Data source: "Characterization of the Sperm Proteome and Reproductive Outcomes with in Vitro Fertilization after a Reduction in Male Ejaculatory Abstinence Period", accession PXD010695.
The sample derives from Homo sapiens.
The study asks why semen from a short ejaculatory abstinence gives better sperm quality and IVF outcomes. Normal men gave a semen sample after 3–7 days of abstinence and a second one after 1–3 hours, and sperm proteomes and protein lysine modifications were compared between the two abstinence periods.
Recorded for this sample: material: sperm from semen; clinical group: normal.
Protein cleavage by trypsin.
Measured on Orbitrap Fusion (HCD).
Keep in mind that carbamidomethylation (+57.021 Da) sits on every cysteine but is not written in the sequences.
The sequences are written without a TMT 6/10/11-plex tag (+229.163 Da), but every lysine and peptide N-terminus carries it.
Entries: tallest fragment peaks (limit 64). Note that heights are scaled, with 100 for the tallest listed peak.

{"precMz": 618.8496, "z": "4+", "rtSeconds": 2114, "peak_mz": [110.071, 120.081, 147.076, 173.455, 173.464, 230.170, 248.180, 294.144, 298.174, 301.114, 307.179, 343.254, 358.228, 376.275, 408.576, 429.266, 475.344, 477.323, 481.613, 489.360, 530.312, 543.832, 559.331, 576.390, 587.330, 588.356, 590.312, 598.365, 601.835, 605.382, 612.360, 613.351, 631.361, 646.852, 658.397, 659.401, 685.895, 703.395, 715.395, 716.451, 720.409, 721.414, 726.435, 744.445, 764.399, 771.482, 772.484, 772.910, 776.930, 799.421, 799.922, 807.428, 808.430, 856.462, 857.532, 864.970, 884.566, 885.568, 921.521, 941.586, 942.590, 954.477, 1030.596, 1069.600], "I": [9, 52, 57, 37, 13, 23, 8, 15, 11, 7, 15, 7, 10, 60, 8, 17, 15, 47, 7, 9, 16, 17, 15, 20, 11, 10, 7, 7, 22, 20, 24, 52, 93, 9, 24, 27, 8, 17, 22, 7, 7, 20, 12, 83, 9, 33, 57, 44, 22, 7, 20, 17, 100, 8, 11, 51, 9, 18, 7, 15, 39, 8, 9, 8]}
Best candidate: unidentified
Precursor neutral mass: 2471.369 Da